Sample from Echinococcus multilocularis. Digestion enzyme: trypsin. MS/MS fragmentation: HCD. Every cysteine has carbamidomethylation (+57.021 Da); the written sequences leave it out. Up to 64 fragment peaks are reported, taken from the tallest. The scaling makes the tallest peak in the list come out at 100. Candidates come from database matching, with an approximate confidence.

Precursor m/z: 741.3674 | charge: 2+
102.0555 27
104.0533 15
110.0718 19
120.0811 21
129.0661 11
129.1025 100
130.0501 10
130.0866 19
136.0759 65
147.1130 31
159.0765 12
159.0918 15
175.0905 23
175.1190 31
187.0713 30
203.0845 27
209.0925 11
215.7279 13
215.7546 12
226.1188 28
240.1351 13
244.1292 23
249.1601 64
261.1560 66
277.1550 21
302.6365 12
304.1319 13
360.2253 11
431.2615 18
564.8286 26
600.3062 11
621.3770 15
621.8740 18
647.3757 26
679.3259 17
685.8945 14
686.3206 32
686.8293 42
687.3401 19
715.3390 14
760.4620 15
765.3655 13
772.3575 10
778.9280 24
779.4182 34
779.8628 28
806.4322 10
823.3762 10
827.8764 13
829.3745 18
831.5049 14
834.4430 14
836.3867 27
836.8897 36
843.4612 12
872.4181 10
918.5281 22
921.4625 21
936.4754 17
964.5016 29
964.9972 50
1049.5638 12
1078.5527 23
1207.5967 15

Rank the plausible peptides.
MATEKDFLDAVNK
Match confidence: 99%

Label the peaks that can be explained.
y1 (147.11); y2 (261.16); y3 (360.23); y4 (431.26); y7 (806.43); y8 (921.46); y9 (1049.56); b2 (203.08); b3 (304.13); b7 (823.38); y1-H2O (129.10); y1-NH3 (130.09); y2-NH3 (244.13); a2 (175.09); imm. E (102.06); imm. M (104.05); imm. F (120.08)

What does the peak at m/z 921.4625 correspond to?
The peak at m/z 921.4625 comes from y8, that is, the last 8 residues (DFLDAVNK), charge 1+.